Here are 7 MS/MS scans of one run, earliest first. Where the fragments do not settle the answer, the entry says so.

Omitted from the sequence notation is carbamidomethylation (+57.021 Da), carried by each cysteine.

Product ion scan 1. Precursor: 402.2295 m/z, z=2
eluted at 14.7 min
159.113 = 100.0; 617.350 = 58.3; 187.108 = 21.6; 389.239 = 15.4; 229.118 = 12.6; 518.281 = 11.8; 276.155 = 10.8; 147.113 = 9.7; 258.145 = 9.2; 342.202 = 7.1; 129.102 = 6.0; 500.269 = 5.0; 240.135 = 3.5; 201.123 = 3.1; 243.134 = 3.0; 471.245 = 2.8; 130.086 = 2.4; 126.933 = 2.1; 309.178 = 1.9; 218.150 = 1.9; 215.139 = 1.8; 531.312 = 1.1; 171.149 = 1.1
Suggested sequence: SVVEIEK 90%
What each peak is: 159.113 -> a2 | 617.350 -> y5 | 187.108 -> b2 | 389.239 -> y3 | 229.118 -> int. VE | 518.281 -> y4 | 276.155 -> y2 | 147.113 -> y1 | 258.145 -> y2-H2O | 342.202 -> int. VEI | 129.102 -> y1-H2O | 500.269 -> y4-H2O | 201.123 -> int. VE-CO | 243.134 -> int. EI | 471.245 -> int. VEIE | 130.086 -> y1-NH3 | 309.178 -> y5^2 | 215.139 -> int. EI-CO

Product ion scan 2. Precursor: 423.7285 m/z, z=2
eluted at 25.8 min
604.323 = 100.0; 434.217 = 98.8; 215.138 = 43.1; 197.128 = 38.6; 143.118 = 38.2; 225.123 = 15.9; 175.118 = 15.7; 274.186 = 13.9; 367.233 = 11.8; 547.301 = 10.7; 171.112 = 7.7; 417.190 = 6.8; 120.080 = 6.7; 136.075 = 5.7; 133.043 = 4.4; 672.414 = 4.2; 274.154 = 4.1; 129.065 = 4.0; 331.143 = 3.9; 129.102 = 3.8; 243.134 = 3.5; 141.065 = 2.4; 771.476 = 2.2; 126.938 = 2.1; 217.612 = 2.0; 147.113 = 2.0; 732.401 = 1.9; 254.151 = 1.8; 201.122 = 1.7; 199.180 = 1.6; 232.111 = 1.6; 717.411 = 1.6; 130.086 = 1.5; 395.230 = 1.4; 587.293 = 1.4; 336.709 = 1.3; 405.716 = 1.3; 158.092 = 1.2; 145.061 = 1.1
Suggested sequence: ELGICVR 75% or ELGLCVR 25%
These differ only by I and L, which have the same mass.
What each peak is (first sequence): 604.323 -> y5 | 434.217 -> y3 | 215.138 -> a2 | 143.118 -> int. LG-CO | 225.123 -> b2-H2O | 175.118 -> y1 | 274.186 -> y2 | 547.301 -> y4 | 171.112 -> int. LG | 417.190 -> y3-NH3 | 133.043 -> immonium C(cam) | 274.154 -> y4^2 | 331.143 -> int. GIC | 243.134 -> b2 | 717.411 -> y6 | 395.230 -> b4-H2O | 587.293 -> y5-NH3 | 158.092 -> y1-NH3

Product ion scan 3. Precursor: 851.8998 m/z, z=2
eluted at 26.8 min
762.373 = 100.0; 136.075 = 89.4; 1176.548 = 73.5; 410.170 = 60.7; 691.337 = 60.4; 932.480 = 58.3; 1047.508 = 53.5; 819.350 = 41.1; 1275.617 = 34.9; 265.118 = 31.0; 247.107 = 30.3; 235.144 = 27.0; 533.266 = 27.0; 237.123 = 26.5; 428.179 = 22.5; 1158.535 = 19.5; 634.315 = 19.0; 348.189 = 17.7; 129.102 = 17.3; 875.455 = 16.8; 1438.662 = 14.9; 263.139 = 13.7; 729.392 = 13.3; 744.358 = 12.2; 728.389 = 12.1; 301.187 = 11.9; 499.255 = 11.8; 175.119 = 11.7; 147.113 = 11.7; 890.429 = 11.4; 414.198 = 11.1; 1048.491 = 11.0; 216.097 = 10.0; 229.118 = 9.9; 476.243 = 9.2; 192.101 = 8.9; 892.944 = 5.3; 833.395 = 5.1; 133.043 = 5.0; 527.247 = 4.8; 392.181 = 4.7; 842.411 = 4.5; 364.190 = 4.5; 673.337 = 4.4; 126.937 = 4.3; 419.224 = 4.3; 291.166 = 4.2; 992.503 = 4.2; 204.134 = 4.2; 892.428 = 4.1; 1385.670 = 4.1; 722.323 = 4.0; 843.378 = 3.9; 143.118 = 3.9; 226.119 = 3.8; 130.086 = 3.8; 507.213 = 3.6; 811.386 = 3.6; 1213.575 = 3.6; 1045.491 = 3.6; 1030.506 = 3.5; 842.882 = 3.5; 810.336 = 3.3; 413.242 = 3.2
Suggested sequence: none found

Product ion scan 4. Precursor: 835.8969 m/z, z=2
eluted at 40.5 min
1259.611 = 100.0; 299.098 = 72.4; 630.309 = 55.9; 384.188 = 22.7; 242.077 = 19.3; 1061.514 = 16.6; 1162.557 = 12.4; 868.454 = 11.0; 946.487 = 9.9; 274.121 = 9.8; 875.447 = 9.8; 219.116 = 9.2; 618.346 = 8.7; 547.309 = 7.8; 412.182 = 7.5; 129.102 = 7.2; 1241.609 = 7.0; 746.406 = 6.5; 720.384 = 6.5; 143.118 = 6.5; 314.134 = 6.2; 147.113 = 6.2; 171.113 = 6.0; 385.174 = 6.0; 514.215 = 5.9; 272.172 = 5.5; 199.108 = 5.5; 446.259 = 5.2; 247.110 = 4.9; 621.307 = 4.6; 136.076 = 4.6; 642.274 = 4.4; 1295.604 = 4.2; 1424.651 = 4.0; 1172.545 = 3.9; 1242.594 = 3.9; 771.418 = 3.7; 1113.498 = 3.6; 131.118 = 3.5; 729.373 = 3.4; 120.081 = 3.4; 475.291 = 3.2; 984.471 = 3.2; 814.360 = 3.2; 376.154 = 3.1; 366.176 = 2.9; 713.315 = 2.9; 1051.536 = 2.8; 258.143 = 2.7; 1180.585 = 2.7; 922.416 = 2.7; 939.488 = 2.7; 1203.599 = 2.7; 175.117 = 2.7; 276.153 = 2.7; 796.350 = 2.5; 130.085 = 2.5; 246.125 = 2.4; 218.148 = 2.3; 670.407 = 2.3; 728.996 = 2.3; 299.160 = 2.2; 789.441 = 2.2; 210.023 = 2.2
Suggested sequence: unidentified

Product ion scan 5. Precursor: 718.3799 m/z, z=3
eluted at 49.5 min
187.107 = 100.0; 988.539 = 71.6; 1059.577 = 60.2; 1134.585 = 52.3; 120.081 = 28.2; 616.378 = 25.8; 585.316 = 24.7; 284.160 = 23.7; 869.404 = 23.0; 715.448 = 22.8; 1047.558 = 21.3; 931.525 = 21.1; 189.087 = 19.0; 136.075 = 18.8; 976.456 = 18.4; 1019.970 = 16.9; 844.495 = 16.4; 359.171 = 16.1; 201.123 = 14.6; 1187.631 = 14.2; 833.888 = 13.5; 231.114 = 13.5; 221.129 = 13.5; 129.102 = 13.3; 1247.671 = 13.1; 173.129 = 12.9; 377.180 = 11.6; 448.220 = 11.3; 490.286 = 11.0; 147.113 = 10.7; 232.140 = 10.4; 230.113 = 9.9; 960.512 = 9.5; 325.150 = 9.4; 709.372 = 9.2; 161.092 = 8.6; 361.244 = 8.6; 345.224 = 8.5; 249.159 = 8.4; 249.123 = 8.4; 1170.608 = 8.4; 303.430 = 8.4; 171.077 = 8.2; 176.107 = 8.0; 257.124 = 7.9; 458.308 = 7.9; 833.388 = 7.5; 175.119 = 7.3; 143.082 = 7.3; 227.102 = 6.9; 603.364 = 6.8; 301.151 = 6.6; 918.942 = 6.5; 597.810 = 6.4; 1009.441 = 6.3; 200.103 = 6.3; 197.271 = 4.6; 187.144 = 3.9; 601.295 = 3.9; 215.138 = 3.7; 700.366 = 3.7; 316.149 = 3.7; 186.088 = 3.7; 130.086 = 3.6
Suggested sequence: unassigned

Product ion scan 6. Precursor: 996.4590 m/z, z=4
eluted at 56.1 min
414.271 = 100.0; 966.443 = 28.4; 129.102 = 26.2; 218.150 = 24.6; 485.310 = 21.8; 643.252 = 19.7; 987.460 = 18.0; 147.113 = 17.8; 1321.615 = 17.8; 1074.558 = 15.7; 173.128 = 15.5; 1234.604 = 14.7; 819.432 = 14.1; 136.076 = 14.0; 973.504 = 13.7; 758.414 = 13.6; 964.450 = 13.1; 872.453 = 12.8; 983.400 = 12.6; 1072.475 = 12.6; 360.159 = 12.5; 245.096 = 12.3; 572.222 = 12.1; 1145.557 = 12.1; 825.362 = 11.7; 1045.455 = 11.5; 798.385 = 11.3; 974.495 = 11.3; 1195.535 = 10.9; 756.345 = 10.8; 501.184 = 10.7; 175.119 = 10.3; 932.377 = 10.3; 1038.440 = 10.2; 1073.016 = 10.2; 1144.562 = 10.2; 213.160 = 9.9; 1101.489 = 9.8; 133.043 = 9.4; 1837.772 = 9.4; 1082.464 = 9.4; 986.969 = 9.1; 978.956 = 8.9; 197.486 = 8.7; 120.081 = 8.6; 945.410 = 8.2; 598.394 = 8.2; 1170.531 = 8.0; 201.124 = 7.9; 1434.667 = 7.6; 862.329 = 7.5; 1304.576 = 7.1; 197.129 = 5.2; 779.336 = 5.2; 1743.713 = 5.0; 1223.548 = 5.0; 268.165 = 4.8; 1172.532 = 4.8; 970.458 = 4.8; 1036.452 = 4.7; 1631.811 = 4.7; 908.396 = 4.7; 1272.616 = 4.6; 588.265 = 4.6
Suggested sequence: unknown

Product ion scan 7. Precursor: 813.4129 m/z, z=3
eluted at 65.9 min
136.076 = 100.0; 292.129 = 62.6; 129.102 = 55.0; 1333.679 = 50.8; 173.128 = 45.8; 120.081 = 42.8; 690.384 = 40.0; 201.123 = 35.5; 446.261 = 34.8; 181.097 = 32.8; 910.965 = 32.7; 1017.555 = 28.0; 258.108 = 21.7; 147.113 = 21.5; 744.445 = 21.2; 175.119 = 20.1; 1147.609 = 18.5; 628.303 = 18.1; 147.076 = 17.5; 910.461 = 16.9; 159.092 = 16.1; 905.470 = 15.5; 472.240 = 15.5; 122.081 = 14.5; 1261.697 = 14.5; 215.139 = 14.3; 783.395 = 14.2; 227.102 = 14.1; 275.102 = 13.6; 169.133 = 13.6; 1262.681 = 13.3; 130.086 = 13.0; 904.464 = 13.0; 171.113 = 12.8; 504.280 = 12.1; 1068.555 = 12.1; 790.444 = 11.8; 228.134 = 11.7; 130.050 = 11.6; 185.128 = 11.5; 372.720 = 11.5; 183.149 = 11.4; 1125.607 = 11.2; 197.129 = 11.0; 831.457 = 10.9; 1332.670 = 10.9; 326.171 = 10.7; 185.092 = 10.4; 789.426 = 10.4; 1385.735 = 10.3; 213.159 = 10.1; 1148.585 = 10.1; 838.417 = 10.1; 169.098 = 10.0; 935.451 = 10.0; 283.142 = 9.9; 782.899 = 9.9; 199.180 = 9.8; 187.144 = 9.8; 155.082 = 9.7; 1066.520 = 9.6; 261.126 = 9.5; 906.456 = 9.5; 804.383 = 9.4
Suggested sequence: unassigned

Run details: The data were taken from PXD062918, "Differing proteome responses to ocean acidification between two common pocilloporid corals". Species: Stylophora pistillata. The study asks how two pocilloporid corals, Stylophora pistillata and Pocillopora damicornis, adjust their proteomes to ocean acidification. Colonies were kept for about two months in seawater at control (~480 ppm), moderate (~940 ppm) or high (~2800 ppm) pCO2, and whole-body tissue was analysed by label-free quantitative proteomics with three or more replicates per species and treatment. Sample details: material: whole body tissue; treatment: seawater pCO2 ~940 ppm; time: 62 days; medium: seawater at 28 C; method: Q Exactive HF, label-free. Digested with trypsin. Fragmentation = HCD.